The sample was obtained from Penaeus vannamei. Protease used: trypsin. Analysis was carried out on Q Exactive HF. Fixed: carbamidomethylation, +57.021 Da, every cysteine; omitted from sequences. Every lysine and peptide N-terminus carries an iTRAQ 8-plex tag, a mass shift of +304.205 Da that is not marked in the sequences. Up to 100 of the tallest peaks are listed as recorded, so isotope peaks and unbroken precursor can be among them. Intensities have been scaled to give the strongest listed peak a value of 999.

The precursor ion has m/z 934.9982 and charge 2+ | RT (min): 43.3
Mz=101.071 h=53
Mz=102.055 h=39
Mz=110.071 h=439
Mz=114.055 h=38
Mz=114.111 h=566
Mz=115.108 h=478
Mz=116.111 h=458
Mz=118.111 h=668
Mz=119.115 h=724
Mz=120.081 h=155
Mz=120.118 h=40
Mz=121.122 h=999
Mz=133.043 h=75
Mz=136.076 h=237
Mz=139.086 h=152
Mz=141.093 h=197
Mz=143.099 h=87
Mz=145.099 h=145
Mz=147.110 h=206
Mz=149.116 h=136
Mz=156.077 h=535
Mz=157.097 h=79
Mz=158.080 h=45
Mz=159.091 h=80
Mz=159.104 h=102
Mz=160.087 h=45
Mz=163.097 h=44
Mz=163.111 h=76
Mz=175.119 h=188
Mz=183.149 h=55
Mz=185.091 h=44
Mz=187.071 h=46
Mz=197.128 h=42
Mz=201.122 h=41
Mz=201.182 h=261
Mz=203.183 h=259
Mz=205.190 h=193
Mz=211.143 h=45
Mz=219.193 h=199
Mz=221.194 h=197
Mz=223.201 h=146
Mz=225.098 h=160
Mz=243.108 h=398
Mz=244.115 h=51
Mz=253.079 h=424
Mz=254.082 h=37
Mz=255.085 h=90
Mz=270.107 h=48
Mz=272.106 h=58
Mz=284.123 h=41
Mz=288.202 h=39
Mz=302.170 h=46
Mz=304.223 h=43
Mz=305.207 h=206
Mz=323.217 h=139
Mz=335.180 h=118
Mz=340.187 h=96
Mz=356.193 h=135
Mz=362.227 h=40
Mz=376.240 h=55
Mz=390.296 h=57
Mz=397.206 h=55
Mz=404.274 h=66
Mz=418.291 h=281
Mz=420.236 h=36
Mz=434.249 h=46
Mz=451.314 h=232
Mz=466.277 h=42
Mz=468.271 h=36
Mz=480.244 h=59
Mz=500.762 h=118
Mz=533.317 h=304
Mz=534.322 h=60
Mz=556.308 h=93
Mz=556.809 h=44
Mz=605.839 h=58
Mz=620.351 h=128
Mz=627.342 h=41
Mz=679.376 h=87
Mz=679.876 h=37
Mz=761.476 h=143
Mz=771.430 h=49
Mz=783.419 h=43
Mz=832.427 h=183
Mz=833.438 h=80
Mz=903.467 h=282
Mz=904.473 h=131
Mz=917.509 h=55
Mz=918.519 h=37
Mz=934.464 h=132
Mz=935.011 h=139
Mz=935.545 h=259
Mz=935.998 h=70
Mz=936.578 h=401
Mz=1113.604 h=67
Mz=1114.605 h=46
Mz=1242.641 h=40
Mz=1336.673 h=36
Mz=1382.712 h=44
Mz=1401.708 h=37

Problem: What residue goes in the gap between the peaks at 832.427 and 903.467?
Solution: Measured gap 71.040 versus residue mass 71.037: a match to alanine (A).

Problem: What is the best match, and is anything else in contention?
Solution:
1. IDSPDAPLEGTIISH (99%)

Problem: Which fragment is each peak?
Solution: 102.055 imm. E, 110.071 imm. H, 114.111 tag reporter, 115.108 tag reporter, 116.111 tag reporter, 118.111 tag reporter, 119.115 tag reporter, 120.118 tag reporter, 121.122 tag reporter, 156.077 y1, 225.098 y2-H2O, 243.108 y2, 244.115 y2+i, 284.123 internal PDA, 340.187 internal PLE, 356.193 y3, 390.296 a1, 397.206 internal DAPL, 418.291 b1, 533.317 b2, 534.322 b2+i, 620.351 b3, 627.342 y6, 832.427 b5, 833.438 b5+i, 903.467 b6, 904.473 b6+i, 1113.604 b8, 1114.605 b8+i, 1242.641 b9, 1336.673 y13, 1382.712 b11-H2O